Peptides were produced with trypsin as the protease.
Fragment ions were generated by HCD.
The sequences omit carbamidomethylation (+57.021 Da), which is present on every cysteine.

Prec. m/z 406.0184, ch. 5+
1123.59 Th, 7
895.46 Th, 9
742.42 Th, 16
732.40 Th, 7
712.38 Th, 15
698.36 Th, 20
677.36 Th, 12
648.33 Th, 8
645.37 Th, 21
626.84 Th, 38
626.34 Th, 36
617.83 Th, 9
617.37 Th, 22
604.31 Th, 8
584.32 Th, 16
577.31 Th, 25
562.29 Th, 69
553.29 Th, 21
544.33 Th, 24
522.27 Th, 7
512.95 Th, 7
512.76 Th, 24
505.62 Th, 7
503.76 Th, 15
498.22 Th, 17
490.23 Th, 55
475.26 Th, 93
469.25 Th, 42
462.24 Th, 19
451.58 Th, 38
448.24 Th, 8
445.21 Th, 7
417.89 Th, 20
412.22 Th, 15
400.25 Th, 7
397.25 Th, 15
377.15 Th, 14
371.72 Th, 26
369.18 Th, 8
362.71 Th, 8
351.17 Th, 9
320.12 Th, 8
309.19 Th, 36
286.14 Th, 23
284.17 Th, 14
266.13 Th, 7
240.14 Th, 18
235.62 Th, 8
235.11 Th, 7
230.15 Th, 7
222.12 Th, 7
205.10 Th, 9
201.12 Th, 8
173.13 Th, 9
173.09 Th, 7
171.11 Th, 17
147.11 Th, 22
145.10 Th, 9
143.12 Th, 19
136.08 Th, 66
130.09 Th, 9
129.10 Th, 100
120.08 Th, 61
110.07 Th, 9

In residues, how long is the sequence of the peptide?
Its length is 18 residues.

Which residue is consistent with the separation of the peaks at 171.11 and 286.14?
Delta = 115.03; match: aspartate (D) (residue mass 115.03).

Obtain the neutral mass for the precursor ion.
Applying (m/z − 1.00728) × 5 yields 2025.056 Da.

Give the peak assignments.
* 120.08 = F immonium
* 129.10 = y1-H2O
* 130.09 = y1-NH3
* 136.08 = Y immonium
* 143.12 = a2
* 145.10 = int(AT-CO)
* 147.11 = y1
* 171.11 = b2
* 173.09 = int(AT)
* 205.10 = int(FG)
* 230.15 = int(TK)
* 286.14 = b3
* 309.19 = y5++
* 320.12 = int(GDF)
* 377.15 = int(GDFG)
* 400.25 = int(ATKV)
* 417.89 = y10+++
* 448.24 = y7++
* 451.58 = y11+++
* 462.24 = a5
* 475.26 = y12+++
* 490.23 = b5
* 503.76 = y8-H2O++
* 512.76 = y8++
* 512.95 = y13+++
* 553.29 = y9-H2O++
* 562.29 = y9++
* 617.37 = y5
* 617.83 = y10-NH3++
* 626.34 = y10++
* 626.84 = y10++ 13C
* 712.38 = y12++
* 732.40 = y6
* 895.46 = y7
* 1123.59 = y9

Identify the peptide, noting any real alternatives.
IGDFGLATKVEYDGERKK
How sure: 99%

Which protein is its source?
Serine/threonine-protein kinase PLK1 (PLK1, P53350), residues 192 to 209.